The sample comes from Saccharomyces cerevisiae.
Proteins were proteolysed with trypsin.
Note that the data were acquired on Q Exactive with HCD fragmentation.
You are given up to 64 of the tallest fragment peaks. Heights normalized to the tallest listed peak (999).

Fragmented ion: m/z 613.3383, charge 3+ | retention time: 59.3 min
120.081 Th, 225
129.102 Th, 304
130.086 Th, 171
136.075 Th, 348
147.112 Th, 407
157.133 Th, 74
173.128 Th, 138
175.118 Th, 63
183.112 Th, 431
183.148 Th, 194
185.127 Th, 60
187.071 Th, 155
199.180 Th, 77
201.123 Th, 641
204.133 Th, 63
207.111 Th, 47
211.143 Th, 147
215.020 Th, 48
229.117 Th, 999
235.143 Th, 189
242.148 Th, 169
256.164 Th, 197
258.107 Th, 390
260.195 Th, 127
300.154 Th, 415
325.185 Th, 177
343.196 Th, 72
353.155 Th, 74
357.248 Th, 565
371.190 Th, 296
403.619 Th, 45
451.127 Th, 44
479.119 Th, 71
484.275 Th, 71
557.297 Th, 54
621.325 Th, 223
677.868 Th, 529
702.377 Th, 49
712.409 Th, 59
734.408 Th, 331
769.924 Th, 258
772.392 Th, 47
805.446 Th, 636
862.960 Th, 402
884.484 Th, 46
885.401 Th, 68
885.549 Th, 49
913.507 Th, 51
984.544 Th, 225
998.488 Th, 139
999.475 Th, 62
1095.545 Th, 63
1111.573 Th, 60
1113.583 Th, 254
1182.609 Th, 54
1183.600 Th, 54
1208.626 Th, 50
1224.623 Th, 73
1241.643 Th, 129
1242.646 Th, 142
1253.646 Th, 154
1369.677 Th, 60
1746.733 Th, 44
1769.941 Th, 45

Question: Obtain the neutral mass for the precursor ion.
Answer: 1836.993 Da = 3 × (m/z − 1.00728).

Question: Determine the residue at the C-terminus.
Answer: K (lysine).

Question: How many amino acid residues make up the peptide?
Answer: Residues: 17.

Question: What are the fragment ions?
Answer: y1 +K 147.112, y2 +I 260.195, y3 +P 357.248, y8 913.507, y9 +A 984.544, y10 +E 1113.583, y10 2+ 557.297, y11 +Q 1241.643, y11 2+ 621.325, y12 2+ +L 677.868, y13 2+ +L 734.408, y14 2+ +A 769.924, y15 2+ +A 805.446, y16 2+ +D 862.960, b2 +LD 229.117, b3 +A 300.154, b4 +A 371.190, b5 +L 484.275, y1-H2O 129.102, y1-NH3 130.086, y11-NH3 1224.623, a2 201.123, a4 343.196, internal-AL-CO 157.133, internal-PI-CO 183.148, internal-AL 185.127, internal-DA 187.071, internal-PI 211.143, internal-LQ 242.148, internal-AAL 256.164, internal-QE 258.107, y11 13C 1242.646

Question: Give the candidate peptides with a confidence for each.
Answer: LDAALLQEASRSPEPIK, 0.99

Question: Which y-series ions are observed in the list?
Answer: y1, y2, y3, y8, y9, y10, y11, y12, y13, y14, y15 and y16.